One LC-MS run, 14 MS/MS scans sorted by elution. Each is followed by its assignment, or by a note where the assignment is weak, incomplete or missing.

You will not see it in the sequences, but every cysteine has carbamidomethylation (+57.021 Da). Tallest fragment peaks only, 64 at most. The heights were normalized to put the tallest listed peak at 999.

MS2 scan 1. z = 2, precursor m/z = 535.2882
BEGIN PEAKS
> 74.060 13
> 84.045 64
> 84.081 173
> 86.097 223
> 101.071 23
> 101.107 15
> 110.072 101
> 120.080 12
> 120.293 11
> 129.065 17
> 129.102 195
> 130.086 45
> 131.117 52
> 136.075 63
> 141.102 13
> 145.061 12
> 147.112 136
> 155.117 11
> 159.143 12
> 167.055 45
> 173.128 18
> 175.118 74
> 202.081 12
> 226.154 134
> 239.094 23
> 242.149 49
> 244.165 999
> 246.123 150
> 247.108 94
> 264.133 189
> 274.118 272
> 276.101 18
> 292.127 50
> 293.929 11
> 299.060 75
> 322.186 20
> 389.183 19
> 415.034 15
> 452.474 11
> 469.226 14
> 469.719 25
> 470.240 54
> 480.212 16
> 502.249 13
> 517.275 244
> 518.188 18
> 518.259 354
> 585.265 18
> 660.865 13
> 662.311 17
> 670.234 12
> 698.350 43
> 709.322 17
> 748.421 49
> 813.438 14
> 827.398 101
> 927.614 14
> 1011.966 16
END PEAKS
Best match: unidentified

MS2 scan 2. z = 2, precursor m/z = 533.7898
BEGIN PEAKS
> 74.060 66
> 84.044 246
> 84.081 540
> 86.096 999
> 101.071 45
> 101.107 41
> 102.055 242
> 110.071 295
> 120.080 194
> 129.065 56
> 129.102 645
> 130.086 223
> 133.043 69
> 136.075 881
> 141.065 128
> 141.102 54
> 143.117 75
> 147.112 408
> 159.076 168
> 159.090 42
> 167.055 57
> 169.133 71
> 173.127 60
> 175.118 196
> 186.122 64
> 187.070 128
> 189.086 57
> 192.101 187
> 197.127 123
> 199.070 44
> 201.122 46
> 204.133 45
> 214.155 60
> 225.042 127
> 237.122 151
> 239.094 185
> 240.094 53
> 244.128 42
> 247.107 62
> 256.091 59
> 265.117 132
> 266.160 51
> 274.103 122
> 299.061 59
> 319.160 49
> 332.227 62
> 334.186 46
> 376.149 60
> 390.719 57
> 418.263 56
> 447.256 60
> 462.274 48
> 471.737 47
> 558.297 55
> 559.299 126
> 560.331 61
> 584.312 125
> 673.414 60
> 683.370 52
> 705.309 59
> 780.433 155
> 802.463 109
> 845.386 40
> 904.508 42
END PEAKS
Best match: YTEILDKGK (secure)
Precursor error: -5.2 ppm
Identified fragments: 74.060 = imm(T) | 84.044 = imm(E-H2O) | 84.081 = imm(K-NH3) | 86.096 = imm(L/I) | 101.107 = imm(K) | 102.055 = imm(E) | 129.102 = y1-H2O | 130.086 = y1-NH3 | 136.075 = imm(Y) | 147.112 = y1 | 186.122 = y2-H2O | 204.133 = y2 | 237.122 = a2 | 247.107 = b2-H2O | 265.117 = b2 | 332.227 = y3 | 376.149 = b3-H2O | 447.256 = y4 | 560.331 = y5 | 673.414 = y6 | 802.463 = y7

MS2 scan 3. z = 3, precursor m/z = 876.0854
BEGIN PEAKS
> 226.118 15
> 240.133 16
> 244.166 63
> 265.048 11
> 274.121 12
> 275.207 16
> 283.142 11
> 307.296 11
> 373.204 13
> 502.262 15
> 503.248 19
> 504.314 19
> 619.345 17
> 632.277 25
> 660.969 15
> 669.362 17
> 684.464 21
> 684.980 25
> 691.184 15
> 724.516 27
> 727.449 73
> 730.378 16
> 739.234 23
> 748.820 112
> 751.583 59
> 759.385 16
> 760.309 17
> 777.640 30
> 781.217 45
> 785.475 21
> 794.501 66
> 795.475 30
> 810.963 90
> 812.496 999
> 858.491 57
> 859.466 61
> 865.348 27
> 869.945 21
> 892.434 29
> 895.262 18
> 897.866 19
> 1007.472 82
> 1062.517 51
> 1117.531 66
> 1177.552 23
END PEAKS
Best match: unknown

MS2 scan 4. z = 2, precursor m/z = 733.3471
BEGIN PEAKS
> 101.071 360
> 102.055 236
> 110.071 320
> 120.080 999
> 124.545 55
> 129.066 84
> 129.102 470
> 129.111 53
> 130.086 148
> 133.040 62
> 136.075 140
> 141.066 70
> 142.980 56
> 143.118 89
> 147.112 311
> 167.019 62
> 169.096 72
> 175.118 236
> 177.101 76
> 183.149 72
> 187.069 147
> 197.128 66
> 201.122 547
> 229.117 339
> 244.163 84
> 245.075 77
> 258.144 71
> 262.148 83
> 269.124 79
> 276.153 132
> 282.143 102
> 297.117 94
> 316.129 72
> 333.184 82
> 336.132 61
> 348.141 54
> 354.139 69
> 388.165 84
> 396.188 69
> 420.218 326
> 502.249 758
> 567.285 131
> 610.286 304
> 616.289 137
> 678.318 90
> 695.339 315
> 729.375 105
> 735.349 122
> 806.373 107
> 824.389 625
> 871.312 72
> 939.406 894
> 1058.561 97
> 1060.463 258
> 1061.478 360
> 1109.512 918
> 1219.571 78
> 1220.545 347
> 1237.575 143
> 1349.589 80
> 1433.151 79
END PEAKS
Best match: not identified

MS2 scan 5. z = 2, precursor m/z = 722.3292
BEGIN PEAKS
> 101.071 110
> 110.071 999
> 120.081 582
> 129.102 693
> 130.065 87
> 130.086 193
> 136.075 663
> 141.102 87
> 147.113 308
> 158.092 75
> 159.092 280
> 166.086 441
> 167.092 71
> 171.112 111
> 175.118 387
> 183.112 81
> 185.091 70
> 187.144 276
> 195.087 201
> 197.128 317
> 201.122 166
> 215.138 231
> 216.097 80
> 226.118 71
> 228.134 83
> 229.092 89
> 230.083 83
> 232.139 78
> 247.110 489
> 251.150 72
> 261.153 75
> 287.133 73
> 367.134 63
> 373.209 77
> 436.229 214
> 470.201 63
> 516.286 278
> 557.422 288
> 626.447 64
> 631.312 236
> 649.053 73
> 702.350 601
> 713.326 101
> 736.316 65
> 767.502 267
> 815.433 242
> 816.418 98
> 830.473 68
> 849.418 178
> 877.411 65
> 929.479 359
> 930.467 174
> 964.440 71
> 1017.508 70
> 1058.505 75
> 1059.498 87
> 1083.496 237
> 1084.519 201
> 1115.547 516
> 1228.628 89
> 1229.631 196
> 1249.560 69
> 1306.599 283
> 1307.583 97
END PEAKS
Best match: HGGDLDNLADNFR (probable)
Precursor error: -6.9 ppm
Protein match: Lon protease homolog 2, peroxisomal (MEDL_45460, A0A8S3TQY6)
Identified fragments: 110.071 = imm(H) | 120.081 = imm(F) | 158.092 = y1-NH3 | 167.092 = a2 | 175.118 = y1 | 195.087 = b2 | 367.134 = b4 | 436.229 = y3 | 713.326 = precursor-H2O 2+ | 849.418 = y7 | 964.440 = y8 | 1249.560 = y11 | 1306.599 = y12

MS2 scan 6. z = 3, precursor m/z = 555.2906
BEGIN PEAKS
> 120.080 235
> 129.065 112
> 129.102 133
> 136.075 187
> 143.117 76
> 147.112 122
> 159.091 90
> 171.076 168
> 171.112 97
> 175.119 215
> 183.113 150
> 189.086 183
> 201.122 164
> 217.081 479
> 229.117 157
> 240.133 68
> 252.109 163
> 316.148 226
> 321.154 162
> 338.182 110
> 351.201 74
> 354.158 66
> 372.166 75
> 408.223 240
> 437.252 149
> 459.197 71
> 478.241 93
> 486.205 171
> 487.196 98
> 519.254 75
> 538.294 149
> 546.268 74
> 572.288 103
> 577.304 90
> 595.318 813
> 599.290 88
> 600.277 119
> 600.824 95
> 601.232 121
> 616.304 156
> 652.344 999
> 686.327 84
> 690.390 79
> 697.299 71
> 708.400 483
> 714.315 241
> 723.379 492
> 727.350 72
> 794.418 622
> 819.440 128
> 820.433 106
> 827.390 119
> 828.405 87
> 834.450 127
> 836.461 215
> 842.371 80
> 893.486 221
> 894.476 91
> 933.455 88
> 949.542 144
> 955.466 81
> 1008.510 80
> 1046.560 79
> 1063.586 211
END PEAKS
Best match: no reliable match

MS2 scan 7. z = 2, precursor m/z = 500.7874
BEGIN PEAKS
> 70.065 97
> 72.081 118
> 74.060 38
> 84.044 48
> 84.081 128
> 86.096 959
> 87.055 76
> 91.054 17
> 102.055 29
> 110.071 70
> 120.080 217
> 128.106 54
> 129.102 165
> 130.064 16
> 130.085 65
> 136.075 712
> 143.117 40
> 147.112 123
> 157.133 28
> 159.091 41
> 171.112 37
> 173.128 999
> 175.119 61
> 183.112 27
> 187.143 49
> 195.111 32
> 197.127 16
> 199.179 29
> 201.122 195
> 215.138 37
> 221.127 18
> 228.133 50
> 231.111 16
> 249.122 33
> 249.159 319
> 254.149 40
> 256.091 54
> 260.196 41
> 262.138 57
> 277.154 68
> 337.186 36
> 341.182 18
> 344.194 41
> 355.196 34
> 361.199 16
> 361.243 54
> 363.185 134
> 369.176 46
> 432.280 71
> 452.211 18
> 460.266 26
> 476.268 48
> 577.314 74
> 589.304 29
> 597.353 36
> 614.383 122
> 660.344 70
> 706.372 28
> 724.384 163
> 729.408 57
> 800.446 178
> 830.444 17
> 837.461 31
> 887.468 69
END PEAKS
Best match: LNIDSPTLK (uncertain); else LGGLAEVWR (outside chance)
Different peptides fit this precursor.
Identified fragments (first sequence): 70.065 = imm(P) | 74.060 = imm(T) | 84.081 = imm(K-NH3) | 86.096 = imm(L/I) | 87.055 = imm(N) | 129.102 = y1-H2O | 130.085 = y1-NH3 | 147.112 = y1 | 228.133 = b2 | 260.196 = y2 | 361.243 = y3

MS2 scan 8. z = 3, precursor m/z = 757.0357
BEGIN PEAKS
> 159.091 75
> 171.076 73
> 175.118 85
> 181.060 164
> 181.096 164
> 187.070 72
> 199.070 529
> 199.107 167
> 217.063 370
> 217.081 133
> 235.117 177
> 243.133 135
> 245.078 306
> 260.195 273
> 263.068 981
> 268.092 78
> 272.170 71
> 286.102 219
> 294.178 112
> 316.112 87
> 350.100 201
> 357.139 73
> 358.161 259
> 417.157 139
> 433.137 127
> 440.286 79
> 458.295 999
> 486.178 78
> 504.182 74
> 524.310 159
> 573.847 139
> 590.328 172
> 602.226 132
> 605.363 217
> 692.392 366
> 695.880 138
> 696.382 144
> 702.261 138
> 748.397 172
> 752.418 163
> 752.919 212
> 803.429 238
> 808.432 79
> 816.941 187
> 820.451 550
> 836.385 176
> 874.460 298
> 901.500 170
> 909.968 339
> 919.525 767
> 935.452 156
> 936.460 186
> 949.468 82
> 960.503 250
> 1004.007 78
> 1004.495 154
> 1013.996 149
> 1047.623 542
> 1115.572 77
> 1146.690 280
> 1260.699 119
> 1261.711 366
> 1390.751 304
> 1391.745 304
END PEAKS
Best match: unknown

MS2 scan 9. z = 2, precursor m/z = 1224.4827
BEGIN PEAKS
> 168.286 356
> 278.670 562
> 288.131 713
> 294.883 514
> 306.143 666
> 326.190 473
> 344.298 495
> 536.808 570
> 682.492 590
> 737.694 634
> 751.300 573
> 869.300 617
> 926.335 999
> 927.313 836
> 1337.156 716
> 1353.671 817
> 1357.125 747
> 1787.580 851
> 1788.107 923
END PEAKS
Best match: CYGKCPCGGHDCSRCPYWK (outside chance)
Identified fragments: 926.335 = b7

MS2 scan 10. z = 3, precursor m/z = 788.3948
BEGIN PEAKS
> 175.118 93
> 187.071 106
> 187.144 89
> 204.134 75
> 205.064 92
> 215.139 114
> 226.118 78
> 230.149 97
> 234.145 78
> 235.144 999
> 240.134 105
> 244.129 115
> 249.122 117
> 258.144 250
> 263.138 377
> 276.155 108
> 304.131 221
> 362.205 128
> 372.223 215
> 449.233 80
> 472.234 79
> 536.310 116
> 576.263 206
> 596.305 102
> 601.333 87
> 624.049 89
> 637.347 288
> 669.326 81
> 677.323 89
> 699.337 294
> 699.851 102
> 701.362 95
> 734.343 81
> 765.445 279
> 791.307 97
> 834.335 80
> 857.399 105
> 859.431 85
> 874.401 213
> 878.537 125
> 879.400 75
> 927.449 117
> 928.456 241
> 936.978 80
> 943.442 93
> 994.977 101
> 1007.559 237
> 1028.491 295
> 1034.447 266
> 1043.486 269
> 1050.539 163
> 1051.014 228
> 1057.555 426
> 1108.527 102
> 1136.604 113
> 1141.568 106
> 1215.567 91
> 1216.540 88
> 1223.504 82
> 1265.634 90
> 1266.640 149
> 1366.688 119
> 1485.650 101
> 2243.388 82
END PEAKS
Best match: unidentified

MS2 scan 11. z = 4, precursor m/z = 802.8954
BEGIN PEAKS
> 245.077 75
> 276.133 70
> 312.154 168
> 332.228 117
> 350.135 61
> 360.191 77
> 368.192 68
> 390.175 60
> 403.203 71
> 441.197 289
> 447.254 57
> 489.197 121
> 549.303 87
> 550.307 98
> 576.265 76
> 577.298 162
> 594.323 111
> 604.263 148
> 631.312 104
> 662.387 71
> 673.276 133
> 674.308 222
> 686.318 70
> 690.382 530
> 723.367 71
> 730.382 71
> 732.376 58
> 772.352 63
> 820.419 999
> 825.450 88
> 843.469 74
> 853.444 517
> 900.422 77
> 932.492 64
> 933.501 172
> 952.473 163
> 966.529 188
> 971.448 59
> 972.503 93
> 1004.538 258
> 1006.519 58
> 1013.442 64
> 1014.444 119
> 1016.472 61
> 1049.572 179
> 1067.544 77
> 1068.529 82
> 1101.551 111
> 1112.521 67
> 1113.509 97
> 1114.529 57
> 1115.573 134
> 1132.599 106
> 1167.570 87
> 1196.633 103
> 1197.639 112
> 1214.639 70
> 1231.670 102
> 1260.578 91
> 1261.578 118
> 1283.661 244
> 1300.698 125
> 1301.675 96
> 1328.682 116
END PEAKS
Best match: unassigned

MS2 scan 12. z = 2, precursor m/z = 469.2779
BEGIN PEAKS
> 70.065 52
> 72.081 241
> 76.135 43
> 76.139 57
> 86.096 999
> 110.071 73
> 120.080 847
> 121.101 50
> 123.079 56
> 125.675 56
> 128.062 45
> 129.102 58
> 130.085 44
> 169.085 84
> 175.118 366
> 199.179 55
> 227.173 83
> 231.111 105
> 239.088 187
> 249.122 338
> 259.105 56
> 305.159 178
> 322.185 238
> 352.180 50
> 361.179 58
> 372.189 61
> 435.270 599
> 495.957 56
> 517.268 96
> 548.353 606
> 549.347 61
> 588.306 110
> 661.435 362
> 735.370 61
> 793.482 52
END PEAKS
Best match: EFLLIFR (probable)
Precursor error: -2.2 ppm
Protein match: EF-hand domain-containing protein D2 homolog,EF-hand domain-containing protein D1,EF-hand domain-containing protein D2 (MEDL_5893, A0A8S3Q3X7)
Identified fragments: 86.096 = imm(L/I) | 120.080 = imm(F) | 175.118 = y1 | 199.179 = internal LL-CO | 227.173 = internal LL | 249.122 = a2 | 259.105 = b2-H2O | 305.159 = y2-NH3 | 322.185 = y2 | 372.189 = b3-H2O | 435.270 = y3 | 548.353 = y4 | 661.435 = y5

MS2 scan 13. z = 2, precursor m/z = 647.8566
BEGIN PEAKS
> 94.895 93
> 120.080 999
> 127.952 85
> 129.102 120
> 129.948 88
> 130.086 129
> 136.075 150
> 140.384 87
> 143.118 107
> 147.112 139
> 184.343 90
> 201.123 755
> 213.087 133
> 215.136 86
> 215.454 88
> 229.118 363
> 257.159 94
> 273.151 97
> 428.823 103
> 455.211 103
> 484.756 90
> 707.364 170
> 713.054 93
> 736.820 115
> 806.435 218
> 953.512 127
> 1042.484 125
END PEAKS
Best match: DILFVDGFGLAK (probable)
Precursor error: +1.4 ppm
Protein match: PTHR1 (MEDL_181, A0A8S3PM08)
Identified fragments: 120.080 = imm(F) | 129.102 = y1-H2O | 130.086 = y1-NH3 | 147.112 = y1 | 201.123 = a2 | 229.118 = b2 | 707.364 = y7 | 806.435 = y8 | 953.512 = y9

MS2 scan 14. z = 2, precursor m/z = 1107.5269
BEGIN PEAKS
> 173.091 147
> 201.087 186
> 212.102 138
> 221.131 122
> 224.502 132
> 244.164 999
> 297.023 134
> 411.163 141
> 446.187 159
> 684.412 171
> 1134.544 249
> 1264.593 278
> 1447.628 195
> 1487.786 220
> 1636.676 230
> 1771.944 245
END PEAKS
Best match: ATDPGIFHLWHEKYCDPK (uncertain)
Identified fragments: 173.091 = b2 | 244.164 = y2

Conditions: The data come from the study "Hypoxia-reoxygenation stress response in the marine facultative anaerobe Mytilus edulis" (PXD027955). Organism of origin: Mytilus edulis. Conditions of this sample: material: digestive gland mitochondria; extract: phosphoprotein enrichment; treatment: normoxic control. The enzyme used for digestion was trypsin. Analysis was carried out on Q Exactive.